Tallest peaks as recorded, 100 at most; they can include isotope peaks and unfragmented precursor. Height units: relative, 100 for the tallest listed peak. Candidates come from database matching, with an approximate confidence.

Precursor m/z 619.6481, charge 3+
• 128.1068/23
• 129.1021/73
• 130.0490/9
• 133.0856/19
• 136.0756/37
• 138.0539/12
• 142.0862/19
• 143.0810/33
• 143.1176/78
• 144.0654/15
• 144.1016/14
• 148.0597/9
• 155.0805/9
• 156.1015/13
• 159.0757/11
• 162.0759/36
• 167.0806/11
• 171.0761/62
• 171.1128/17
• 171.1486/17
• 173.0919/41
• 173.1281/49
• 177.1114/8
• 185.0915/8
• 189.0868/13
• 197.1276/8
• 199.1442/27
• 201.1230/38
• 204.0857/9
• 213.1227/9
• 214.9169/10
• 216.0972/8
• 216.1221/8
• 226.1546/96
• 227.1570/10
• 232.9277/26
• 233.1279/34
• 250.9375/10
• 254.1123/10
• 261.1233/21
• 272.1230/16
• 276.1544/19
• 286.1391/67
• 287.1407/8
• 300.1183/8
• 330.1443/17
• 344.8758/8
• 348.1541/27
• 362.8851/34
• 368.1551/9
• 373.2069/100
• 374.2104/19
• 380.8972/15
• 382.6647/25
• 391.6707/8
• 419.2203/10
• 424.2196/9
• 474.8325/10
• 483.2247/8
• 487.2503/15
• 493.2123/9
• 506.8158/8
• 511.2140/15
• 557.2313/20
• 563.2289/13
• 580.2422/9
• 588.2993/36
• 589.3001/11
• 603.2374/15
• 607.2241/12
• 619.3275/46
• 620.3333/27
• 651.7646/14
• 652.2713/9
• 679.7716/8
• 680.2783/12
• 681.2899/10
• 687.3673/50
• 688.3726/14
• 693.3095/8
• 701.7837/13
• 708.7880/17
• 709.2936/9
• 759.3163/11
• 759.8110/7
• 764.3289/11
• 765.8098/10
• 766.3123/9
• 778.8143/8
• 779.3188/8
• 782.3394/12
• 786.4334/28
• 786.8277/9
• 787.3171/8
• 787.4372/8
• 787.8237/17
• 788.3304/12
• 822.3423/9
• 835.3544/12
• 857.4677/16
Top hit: LSPYSYSTTAVVTNPKE
Confidence in the match: 99%
PTMs: none
Molecular formula: C83H129N19O29
Monoisotopic mass: 1855.9204 Da
Precursor mass error: +1.1 ppm
Share of listed intensity explained: 30%
Backbone bonds with an ion: 9 of 16
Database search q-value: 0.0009
From protein: Transthyretin (TTR, P02766)
Position in protein: 131-147
Protein's organism: Homo sapiens
Order taken from the database: L1-S2, P3-T9
Assignments:
y1: 148.0597
y2: 276.1544
y3: 373.2069
y4: 487.2503
y5: 588.2993
y6: 687.3673
y7: 786.4334
y8: 857.4677
b2: 201.1230
y1-H2O: 130.0490
y5-NH3^2: 286.1391
a2: 173.1281
internal SPY-H2O: 330.1443
internal SPY: 348.1541
internal PYSY: 511.2140
Imm-Y: 136.0756
y3 isotope: 374.2104
y5 isotope: 589.3001
y6 isotope: 688.3726
y7 isotope: 787.4372

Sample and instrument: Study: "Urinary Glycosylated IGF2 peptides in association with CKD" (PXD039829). The origin of the sample is Homo sapiens. Recorded for this sample: material: urine; method: CE-MS/MS, Orbitrap Velos, positive mode, HCD. Proteolytic digestion was not part of the sample preparation.